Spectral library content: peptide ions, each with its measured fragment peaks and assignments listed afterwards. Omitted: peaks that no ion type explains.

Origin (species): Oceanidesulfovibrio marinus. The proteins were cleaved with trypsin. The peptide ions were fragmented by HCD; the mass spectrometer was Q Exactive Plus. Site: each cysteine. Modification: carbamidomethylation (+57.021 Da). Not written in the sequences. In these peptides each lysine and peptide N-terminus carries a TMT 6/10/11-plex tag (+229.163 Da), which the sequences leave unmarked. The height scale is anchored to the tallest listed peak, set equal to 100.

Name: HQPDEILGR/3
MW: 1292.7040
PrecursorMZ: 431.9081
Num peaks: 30
101.071 33 imm(Q)
110.071 26 imm(H)
112.087 7 imm(R-NH3)
158.092 11 y1-NH3
175.118 33 y1
184.118 12 b1 2+
213.087 21 int. PD
215.113 6 y2-NH3
230.170 43 intact tag
232.140 25 y2
245.076 7 int. DE
248.147 33 b2 2+
339.233 14 a1
342.128 13 int. PDE
345.223 51 y3
345.673 22 b4-NH3 2+
354.185 20 b4 2+
367.228 100 b1
400.218 21 y7 2+
410.193 12 b5-NH3 2+
418.707 10 b5 2+
426.231 17 parent-NH3 3+
455.243 10 y8-H2O 2+
458.307 32 y4
467.292 11 a2
495.286 49 b2
569.341 11 y5-H2O
587.349 41 y5
702.376 34 y6
799.428 27 y7
Chance of being right: 99%

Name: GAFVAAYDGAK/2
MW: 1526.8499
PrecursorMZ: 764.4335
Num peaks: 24
136.076 10 imm(Y)
230.170 81 intact tag
287.191 13 b1
330.233 8 a2
358.228 21 b2
376.275 44 y1
447.312 30 y2
477.301 7 a3
504.334 100 y3
505.296 32 b3
576.369 9 a4
604.365 29 b4
619.361 47 y4
675.402 21 b5
746.442 17 b6
755.425 13 parent-H2O 2+
755.921 14 parent-NH3 2+
782.424 14 y5
853.462 16 y6
909.499 8 b7
924.498 23 y7
1023.565 10 y8
1024.530 33 b8
1170.638 8 y9
Chance of being right: 99%